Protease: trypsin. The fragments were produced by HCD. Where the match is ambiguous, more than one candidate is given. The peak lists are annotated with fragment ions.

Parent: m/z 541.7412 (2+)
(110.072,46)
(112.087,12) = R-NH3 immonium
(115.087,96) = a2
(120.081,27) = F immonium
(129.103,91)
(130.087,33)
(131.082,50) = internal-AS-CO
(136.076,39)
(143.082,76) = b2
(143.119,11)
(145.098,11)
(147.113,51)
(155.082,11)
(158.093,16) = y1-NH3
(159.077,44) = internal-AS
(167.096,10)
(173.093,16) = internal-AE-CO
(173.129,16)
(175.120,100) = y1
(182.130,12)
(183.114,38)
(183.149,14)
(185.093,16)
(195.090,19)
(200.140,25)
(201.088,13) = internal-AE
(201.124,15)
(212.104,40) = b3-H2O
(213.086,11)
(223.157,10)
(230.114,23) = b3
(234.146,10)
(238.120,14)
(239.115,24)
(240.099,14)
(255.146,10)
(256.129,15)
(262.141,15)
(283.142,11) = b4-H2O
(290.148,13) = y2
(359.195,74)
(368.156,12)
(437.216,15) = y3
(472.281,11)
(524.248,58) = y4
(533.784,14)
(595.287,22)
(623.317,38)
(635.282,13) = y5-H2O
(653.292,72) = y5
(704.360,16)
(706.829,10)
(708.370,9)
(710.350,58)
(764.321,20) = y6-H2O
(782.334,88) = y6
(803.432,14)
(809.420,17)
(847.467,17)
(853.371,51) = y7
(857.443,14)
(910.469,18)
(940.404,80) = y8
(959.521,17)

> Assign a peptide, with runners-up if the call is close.
AASAEESFDR
Assignment confidence: 99%

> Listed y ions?
y1, y2, y3, y4, y5, y6, y7 and y8.